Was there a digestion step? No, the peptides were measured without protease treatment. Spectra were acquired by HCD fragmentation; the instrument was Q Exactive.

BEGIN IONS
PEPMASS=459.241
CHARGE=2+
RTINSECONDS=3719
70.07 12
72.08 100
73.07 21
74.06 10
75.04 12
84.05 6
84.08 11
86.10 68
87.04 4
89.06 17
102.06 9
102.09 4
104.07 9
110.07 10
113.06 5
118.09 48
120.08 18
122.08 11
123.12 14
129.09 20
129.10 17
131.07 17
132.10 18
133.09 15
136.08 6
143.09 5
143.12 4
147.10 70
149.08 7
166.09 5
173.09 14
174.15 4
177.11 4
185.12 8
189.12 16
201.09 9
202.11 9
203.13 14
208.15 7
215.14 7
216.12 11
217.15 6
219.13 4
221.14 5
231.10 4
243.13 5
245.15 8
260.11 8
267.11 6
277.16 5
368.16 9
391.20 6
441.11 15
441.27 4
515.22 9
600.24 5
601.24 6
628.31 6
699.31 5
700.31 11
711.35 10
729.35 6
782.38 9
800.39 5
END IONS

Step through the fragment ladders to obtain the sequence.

A precursor at m/z 459.241 with charge 2+ means a neutral mass of 916.467 Da.

Starting from a proton (1.007), the b series reads from the N-terminus:
b2 231.10: +230.09 = possibly E + T, or M + V
b3 368.16: +137.06 = H
b4 515.22: +147.06 = F
b5 628.31: +113.09 = L/I
b6 729.35: +101.04 = T
b7 800.39: +71.04 = A
Going from the last b ion to the whole peptide (MH+ minus water): 99.07 = V

Sequence with mass gaps: [230.09 Da]HFLTAV. L is written for L/I.

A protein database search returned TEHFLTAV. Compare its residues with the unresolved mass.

TE accounts for the 230.09 gap (calc. 230.090).
Calculated mass 916.465 Da; observed 916.467 Da.

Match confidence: very high
Peak identities: 72.08: imm. V, 74.06: a1, 84.05: imm. E-H2O, 86.10: imm. L/I, 102.06: imm. E, 110.07: imm. H, 118.09: y1, 120.08: imm. F, 189.12: y2, 231.10: b2, 368.16: b3, 515.22: b4, 628.31: b5, 711.35: b6-H2O, 729.35: b6, 782.38: b7-H2O, 800.39: b7